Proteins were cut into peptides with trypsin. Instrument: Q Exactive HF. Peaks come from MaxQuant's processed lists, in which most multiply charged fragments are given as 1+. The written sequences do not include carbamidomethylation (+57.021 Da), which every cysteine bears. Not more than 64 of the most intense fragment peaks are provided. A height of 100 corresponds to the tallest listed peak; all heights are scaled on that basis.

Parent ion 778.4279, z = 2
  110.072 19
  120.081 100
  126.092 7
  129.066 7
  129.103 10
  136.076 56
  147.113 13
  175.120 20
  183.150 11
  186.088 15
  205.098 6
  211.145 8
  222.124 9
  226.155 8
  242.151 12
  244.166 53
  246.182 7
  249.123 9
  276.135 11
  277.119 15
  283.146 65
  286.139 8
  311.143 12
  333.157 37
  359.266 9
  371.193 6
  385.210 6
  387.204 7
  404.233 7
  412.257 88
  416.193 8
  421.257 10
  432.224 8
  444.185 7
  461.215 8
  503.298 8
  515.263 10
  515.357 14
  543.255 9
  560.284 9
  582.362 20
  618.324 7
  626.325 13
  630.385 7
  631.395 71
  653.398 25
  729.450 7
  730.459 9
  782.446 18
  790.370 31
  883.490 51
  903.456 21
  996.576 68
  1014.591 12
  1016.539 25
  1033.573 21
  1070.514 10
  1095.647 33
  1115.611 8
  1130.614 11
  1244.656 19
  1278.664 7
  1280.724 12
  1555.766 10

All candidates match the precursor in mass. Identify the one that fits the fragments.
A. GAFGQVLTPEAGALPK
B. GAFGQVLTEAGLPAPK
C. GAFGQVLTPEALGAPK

Option: B; peptide: GAFGQVLTEAGLPAPK. The matched b and y ions number 12 for A, 16 for B and 12 for C.

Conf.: secure, 99%
Marked peaks:
imm(F) 120.081
y4 412.257
y10 996.576
y2 244.166
y9 883.490
b4 333.157
y11 1095.647
y7 653.398
b9 903.456
y6 582.362
y8 782.446
int. GQ 186.088
y1 147.113
y13 1280.724
int. AGL 242.151
b3 276.135
int. LP-CO 183.150
y1-H2O 129.103
b6 560.284
b6-NH3 543.255
int. LP 211.145
int. FGQV 432.224
b5 461.215
y2-H2O 226.155
b2 129.066
b5-NH3 444.185
int. FG 205.098
int. EAGL 371.193